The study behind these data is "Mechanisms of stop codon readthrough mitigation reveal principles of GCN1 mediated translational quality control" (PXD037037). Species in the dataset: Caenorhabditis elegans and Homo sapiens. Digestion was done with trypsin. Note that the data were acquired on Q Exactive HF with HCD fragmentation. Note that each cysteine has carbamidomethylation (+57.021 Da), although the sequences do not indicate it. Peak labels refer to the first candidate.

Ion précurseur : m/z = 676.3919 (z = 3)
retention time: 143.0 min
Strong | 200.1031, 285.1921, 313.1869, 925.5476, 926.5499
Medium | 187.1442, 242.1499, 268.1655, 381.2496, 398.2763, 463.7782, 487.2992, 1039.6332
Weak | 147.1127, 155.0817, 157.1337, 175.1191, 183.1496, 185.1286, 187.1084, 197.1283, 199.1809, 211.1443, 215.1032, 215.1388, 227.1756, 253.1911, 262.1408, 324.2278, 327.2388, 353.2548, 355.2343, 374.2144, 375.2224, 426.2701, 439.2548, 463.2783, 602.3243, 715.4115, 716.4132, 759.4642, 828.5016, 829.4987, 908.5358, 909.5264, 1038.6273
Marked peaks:
147.11  y1
187.14  a2
197.13  b2-H2O
215.14  b2
262.14  y2
268.17  b3-H2O
375.22  y3
759.46  y7
Sequence: TIATNHLGSFLLTGLLLDK, 0.90
Modifications: none | Precursor mass error: +3.7 ppm | Bonds covered: 5 of 18 | Neutral mass: 2026.154 Da